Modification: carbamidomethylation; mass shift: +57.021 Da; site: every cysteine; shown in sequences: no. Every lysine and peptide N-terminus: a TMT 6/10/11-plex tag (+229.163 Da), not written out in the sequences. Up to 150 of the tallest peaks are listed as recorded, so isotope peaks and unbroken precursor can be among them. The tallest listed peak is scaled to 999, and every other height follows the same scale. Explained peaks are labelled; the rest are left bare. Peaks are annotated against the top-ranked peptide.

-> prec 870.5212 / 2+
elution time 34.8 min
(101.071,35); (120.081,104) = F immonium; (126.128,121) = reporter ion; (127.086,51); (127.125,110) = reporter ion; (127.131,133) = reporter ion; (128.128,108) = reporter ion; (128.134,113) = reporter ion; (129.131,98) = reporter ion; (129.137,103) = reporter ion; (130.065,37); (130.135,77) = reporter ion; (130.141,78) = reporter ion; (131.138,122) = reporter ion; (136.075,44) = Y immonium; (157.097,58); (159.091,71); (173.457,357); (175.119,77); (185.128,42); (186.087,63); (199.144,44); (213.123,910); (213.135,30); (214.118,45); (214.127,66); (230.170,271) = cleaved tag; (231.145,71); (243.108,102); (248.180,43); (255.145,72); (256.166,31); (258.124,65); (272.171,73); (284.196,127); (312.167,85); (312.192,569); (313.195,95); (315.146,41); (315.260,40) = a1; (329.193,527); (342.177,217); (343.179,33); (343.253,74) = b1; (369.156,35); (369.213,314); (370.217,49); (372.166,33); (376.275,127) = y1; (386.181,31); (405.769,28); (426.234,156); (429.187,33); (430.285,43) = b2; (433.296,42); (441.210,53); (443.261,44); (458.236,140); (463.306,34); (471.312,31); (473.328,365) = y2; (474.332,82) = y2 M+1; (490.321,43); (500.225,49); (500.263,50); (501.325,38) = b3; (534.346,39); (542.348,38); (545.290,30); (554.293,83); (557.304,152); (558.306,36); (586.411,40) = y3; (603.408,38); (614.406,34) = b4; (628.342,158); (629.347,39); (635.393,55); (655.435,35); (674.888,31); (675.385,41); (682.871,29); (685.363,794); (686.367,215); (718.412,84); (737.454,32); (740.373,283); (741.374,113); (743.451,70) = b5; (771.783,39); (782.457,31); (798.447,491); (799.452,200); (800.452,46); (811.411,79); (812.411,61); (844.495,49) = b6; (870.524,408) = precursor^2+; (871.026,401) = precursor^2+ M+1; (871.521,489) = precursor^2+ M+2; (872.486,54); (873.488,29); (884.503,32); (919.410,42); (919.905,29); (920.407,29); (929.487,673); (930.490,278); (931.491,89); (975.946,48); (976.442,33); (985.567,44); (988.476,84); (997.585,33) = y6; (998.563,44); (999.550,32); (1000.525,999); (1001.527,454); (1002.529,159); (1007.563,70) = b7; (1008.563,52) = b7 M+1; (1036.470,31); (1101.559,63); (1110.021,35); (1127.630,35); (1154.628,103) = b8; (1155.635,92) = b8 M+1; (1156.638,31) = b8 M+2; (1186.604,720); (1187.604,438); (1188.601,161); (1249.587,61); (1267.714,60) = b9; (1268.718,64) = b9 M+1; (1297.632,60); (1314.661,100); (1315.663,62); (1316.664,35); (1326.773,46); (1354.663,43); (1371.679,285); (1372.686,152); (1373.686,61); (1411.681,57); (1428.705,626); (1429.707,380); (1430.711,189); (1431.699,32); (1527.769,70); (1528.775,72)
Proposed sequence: LSALETYFIPK
Estimated confidence: 90%
Theoretical neutral mass: 1739.0275 Da
Error: +0.2 ppm
Intensity explained: 22%
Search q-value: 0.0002
Source protein: Dynein axonemal heavy chain 2 (DNAH2, Q9P225)
Position in protein: 4078-4088

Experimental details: The sample was prepared from Homo sapiens. Recorded for this sample: material: sperm from semen; clinical group: normal. Proteins were digested with trypsin. Mass spectrometer Orbitrap Fusion, fragmentation HCD.